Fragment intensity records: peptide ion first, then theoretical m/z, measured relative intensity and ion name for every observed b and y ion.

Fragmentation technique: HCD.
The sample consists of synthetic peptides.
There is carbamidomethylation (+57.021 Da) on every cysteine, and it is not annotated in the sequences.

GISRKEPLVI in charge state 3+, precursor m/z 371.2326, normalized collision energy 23
132.102	96	y1
171.113	12	b2
231.170	7	y2
336.195	3	b6^2
384.722	15	b7^2
441.264	86	b8^2
471.293	13	y8^2
490.798	100	b9^2
542.341	4	b5
671.383	24	b6
881.520	6	b8

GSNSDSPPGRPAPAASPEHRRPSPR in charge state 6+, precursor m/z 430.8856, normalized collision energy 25
145.061	13	b2
302.511	35	y7^3
346.136	10	b4
377.876	10	y9^3
406.887	12	y10^3
430.566	100	y11^3
454.245	35	y12^3
461.163	10	b5
486.596	28	y13^3
542.625	10	y15^3
548.195	25	b6
562.260	10	b12^2
645.345	10	y11^2
646.017	50	y18^3
678.368	15	y19^3
680.863	8	y12^2

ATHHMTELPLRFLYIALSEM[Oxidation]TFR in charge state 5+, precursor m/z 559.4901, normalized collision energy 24
173.092	1	b2
175.119	5	y1
285.639	8	y4^2
322.187	9	y2
340.153	3	b6^2
350.160	6	y5^2
393.676	21	y6^2
404.674	5	b7^2
423.235	29	y3
447.210	6	b4
450.218	7	y7^2
461.216	12	b8^2
478.915	1	b12^3
485.737	1	y8^2
516.610	14	b13^3
570.270	40	y4
570.964	31	b14^3
578.250	2	b5
608.659	12	b15^3
632.338	13	b16^3
699.043	4	b18^3
699.313	21	y5
717.869	4	b12^2
774.411	34	b13^2
786.345	44	y6
808.341	4	b7
855.943	100	b14^2
899.429	8	y7
912.485	59	b15^2
921.425	3	b8
948.003	44	b16^2
970.466	3	y8
1004.545	2	b17^2

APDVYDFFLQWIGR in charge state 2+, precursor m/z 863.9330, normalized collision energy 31
169.097	14	b2
175.119	11	y1
232.140	24	y2
284.124	76	b3
345.224	13	y3
383.193	26	b4
531.304	26	y4
546.256	7	b5
659.362	23	y5
661.283	11	b6
772.446	37	y6
808.351	3	b7
828.414	9	y13^2
919.515	48	y7
1066.583	57	y8
1181.610	80	y9
1344.674	100	y10
1443.742	20	y11
1558.769	15	y12